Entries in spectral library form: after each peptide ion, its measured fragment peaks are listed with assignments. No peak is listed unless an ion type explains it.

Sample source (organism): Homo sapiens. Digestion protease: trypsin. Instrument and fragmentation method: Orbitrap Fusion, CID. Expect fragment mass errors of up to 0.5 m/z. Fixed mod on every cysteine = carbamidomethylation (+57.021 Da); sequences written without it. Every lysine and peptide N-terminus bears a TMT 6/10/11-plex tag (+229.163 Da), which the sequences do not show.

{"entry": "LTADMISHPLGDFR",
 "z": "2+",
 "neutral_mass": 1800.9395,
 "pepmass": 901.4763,
 "ms2": {"322.3": [547, "y2"], "416.3": [505, "a2"], "630.3": [326, "b4"], "704.4": [390, "y6"], "874.4": [467, "b6"], "892.3": [999, "parent-H2O++"], "928.6": [317, "y8"], "961.6": [218, "b7"], "1041.6": [221, "y9"], "1098.6": [235, "b8"], "1172.6": [325, "y10"], "1459.7": [201, "y13"], "1480.8": [606, "b12"]}}
Confidence in the match: confident, 99%

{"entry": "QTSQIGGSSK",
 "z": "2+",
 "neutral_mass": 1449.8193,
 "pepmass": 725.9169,
 "ms2": {"358.2": [261, "b1"], "376.3": [229, "y1"], "459.3": [111, "b2"], "463.3": [140, "y2"], "546.3": [131, "b3"], "607.4": [143, "y4"], "664.4": [999, "y5"], "665.5": [163, "y5 M+1"], "674.3": [375, "b4"], "716.8": [362, "parent-H2O++"], "759.5": [104, "y6-H2O or a5"], "777.5": [269, "y6"], "787.4": [468, "b5"], "788.4": [212, "b5 M+1"], "844.6": [112, "b6"], "905.6": [170, "y7"], "988.6": [122, "b8"], "992.6": [304, "y8"], "993.6": [120, "y8 M+1"], "1075.6": [215, "b9"], "1093.6": [684, "y9"], "1094.6": [261, "y9 M+1"]}}
Confidence in the match: confident, 99%

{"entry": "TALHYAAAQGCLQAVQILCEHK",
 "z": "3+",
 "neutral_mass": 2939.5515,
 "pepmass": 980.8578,
 "ms2": {"402.3": [146, "b2"], "479.3": [128, "b7++"], "513.3": [310, "y2"], "515.4": [238, "b3"], "607.4": [100, "b10++"], "624.4": [143, "y3-H2O or a4"], "652.4": [225, "b4"], "687.7": [245, "b11++"], "744.2": [269, "b12++"], "802.5": [358, "y4"], "803.4": [149, "y4 M+1"], "808.1": [795, "b13++"], "815.5": [180, "b5"], "834.7": [136, "b14-H2O++"], "843.7": [999, "b14++"], "886.5": [125, "b6"], "893.2": [815, "y13++ or b15++"], "915.6": [513, "y5"], "916.7": [187, "y5 M+1"], "956.8": [616, "y14++ or b16++"], "1013.8": [186, "b17++"], "1028.0": [143, "y16++"], "1028.6": [583, "y6 or b8"], "1139.7": [219, "b9-NH3 or y7-NH3"], "1156.6": [607, "y7 or b9"], "1214.9": [366, "b20++"], "1255.8": [196, "y8"], "1256.7": [178, "y8 M+1"], "1283.3": [364, "b21++"], "1326.7": [153, "y9"], "1327.8": [128, "y9 M+1"]}}
Confidence in the match: confident, 99%

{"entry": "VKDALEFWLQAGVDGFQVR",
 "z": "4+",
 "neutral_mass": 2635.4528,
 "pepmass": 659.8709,
 "ms2": {"274.2": [46, "y2"], "402.3": [88, "y3"], "475.0": [88, "y9++"], "539.0": [76, "y10++"], "549.4": [81, "y4"], "595.6": [32, "y11++"], "606.6": [999, "y5"], "607.5": [169, "y5 M+1"], "631.7": [189, "b7++"], "721.4": [436, "y6"], "722.4": [177, "y6 M+1"], "724.7": [442, "b8++"], "773.5": [30, "a3"], "781.3": [451, "b9++"], "820.5": [96, "y7"], "845.3": [386, "b10++"], "859.6": [31, "y8-H2O"], "877.6": [411, "y8"], "878.5": [186, "y8 M+1"], "880.8": [237, "b11++"], "909.4": [490, "b12++"], "948.6": [119, "y9"], "949.6": [52, "y9 M+1"], "1076.6": [46, "y10"], "1077.6": [38, "y10 M+1"]}}
Confidence in the match: confident, 99%